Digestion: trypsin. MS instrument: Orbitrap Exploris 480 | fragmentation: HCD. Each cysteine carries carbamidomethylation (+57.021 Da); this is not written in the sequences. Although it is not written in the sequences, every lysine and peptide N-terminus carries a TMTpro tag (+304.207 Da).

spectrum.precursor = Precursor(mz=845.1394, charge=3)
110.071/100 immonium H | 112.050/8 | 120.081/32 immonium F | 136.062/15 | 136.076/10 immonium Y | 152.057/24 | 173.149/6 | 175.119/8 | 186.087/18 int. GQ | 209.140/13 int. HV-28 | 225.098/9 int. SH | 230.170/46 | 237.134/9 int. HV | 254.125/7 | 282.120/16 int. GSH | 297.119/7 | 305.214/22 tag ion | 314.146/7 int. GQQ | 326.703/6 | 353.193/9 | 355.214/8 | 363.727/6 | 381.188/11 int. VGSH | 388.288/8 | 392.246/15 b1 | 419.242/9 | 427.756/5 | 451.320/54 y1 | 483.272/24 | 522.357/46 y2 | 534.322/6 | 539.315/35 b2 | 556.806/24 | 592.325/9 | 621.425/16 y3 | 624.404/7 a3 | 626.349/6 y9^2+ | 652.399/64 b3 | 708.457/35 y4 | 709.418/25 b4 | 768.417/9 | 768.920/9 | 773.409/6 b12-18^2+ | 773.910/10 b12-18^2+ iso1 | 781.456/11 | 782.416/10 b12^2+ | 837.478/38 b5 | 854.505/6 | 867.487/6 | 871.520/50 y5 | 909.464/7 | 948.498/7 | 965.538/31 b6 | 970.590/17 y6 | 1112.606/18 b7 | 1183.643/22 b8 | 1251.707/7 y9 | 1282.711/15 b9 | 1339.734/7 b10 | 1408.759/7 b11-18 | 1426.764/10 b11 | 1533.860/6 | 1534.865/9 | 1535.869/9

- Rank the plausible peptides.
  SFIGQQFAVGSHVYSVAK (0.99)

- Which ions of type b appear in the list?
  b1, b2, b3, b4, b5, b6, b7, b8, b9, b10, b11 and b12.

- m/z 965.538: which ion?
  What appears at m/z 965.538 is b6, namely the first 6 residues (SFIGQQ), charge 1+.